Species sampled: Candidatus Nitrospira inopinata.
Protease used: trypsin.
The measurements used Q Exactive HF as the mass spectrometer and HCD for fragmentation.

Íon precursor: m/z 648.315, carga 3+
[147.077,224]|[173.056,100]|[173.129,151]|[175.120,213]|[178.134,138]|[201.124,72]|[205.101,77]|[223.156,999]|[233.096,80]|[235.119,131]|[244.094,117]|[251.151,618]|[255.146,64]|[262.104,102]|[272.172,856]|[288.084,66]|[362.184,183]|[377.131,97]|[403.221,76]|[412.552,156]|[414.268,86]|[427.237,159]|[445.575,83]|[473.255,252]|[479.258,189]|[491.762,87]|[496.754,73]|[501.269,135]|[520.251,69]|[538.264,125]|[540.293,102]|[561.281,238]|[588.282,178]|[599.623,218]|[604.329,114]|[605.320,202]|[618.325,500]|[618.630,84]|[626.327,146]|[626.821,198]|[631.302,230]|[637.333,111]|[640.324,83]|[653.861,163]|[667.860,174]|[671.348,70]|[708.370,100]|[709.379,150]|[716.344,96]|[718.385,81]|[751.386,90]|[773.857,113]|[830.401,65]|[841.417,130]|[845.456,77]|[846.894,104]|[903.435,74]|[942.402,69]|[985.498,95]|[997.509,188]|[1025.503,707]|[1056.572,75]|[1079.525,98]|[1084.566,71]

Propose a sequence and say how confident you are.
HIESAVAHRPHVTMDDGA
How sure: very strong

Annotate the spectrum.
147.077 -> y2 | 223.156 -> a2 | 244.094 -> y3-H2O | 251.151 -> b2 | 262.104 -> y3 | 288.084 -> DDG internal | 362.184 -> b3-H2O | 377.131 -> y4 | 501.269 -> b9++ | 520.251 -> b5-H2O | 538.264 -> b5 | 618.325 -> b11++ | 637.333 -> b6 | 667.860 -> b12++ | 708.370 -> b7 | 709.379 -> b13-H2O++ | 718.385 -> b13++ | 773.857 -> y15-NH3++ | 841.417 -> b15++ | 846.894 -> y16++ | 903.435 -> y17++ | 942.402 -> y9

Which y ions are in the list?
y2, y3, y4, y9, y16 and y17.

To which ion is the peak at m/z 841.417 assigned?
The ion observed at m/z 841.417 is b15++. It represents the first 15 residues (HIESAVAHRPHVTMD), charge 2+.

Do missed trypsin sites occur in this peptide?
None.